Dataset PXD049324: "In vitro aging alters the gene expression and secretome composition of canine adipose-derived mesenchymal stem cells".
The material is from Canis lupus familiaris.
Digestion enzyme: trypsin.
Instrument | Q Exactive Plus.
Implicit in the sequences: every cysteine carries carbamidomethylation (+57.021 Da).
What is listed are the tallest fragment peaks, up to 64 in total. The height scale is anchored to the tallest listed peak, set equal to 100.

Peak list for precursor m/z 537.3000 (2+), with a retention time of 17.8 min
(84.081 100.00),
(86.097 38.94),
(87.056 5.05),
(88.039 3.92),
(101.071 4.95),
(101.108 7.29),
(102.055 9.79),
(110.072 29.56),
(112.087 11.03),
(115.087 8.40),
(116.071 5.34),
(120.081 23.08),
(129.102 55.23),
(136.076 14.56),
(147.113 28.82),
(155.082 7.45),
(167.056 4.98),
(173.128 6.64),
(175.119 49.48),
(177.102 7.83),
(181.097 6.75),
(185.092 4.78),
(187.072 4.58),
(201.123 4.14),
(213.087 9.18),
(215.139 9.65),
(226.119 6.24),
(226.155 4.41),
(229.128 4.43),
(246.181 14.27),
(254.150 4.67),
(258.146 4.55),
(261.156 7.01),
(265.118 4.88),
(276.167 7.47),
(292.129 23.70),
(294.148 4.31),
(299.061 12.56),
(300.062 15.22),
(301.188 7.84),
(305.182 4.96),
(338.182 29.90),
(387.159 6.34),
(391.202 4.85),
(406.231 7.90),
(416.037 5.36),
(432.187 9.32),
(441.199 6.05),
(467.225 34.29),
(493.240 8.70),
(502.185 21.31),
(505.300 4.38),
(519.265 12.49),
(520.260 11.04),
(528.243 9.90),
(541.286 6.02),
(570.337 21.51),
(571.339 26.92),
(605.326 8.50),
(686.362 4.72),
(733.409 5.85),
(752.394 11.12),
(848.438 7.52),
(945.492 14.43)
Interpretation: KPDIDVTGTK - very likely, 85%
Modified residues: none; Elemental formula: C46H80N12O17; Intensity explained: 33%; Cleavages seen: 7 of 9; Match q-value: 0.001; Protein match: AHNAK nucleoprotein (AHNAK, A0A8C0MJ24); Protein positions: 3497-3506; Species: Canis lupus
Explained peaks: 147.113 [y(1)] | 305.182 [y(3)] | 406.231 [y(4)] | 505.300 [y(5)] | 733.409 [y(7)] | 848.438 [y(8)] | 945.492 [y(9)] | 226.155 [b(2)] | 129.102 [y(1)-H2O] | 101.108 [a(1)] | 84.081 [imm. K-NH3] | 86.097 [imm. L/I] | 88.039 [imm. D]